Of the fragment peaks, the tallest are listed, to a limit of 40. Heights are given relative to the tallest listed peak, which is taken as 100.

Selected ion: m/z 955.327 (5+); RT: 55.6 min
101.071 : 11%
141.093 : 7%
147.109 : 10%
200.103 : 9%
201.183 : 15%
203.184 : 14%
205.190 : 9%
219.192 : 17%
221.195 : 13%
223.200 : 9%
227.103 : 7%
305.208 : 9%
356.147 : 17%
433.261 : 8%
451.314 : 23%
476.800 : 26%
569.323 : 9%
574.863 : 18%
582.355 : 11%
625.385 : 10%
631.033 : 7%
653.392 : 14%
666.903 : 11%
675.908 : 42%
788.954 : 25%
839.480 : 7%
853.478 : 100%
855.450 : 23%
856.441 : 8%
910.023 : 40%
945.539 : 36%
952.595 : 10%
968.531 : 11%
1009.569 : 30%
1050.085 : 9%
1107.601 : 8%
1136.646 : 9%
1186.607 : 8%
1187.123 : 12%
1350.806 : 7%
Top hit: [iTRAQ8plex]-QSK[iTRAQ8plex]PVTTPEEIAQVATISANGDK[iTRAQ8plex]EIGNIISDAMK[iTRAQ8plex] - 90%
Monoisotopic mass: 4771.6352 Da
Explained intensity: 71%
Cleavages seen: 15 of 33
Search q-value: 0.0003
Observed mass: 4771.599 Da
Stretches of unproven order: Q1-K3, P4-V5, P8-E9, V14-N20, G21-I28, S30-D31
Annotated peaks:
- 451.314: y1
- 582.355: y2
- 653.392: y3
- 855.450: y5
- 968.531: y6
- 1050.085: y14++
- 952.595: b3
- 476.800: b3++
- 574.863: b5++
- 625.385: b6++
- 1350.806: b7
- 675.908: b7++
- 788.954: b9++
- 853.478: b10++
- 910.023: b11++
- 945.539: b12++
- 1009.569: b13++
- 666.903: b7-H2O++
- 200.103: internal AQ
- 227.103: internal PE
- 101.071: imm. Q

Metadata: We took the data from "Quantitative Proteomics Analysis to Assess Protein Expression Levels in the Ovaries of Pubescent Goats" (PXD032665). Derived from Capra hircus. Sample conditions: strain: Anhui white goat; material: ovary; itraq mix: prepubertal and pubertal ovaries. Peptides were produced with trypsin as the protease. The mass spectrometer used for acquisition was Q Exactive HF.